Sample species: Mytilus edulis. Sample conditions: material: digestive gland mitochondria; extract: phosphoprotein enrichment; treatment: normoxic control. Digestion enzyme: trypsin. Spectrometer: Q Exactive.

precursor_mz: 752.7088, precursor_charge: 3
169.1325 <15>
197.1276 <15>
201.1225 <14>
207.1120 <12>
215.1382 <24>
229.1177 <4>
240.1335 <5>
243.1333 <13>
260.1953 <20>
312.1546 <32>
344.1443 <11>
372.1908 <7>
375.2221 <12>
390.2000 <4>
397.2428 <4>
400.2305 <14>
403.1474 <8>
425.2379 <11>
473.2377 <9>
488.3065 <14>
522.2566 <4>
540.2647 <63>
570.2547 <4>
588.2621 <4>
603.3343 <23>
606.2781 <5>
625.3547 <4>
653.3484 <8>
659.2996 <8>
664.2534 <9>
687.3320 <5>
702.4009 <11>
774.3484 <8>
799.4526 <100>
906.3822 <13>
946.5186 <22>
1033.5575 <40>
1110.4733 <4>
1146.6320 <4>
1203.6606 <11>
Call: ELFTDADNFGISFPVDLDIK (confidence 0.99)
Calculated mass: 2255.0998 Da; Precursor error: +2.1 ppm; Matched intensity: 91%; Bond coverage: 14 of 19; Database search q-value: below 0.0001; Neutral mass: 2255.105 Da; Order not fixed by the main ion series: E1-L2, T4-D5, A6-N8, I19-K20
Identified fragments:
y(7)	799.4526
int. PVDLD	540.2647
y(9)	1033.5575
int. PVD	312.1546
a(2)	215.1382
y(5)	603.3343
y(8)	946.5186
y(2)	260.1953
int. PV	197.1276
int. PV-CO	169.1325
y(7)(2+)	400.2305
y(4)	488.3065
int. IS	201.1225
b(8)	906.3822
b(2)	243.1333
y(3)	375.2221
y(6)	702.4009
int. PVDL	425.2379
int. DLD	344.1443
y(11)	1203.6606
b(4)-H2O	473.2377
b(6)-H2O	659.2996
int. PVDLDI	653.3484
int. TDAD	403.1474
b(3)-H2O	372.1908
b(5)	606.2781
y(10)	1146.6320
b(10)	1110.4733
b(3)	390.2000
b(5)-H2O	588.2621
int. DL	229.1177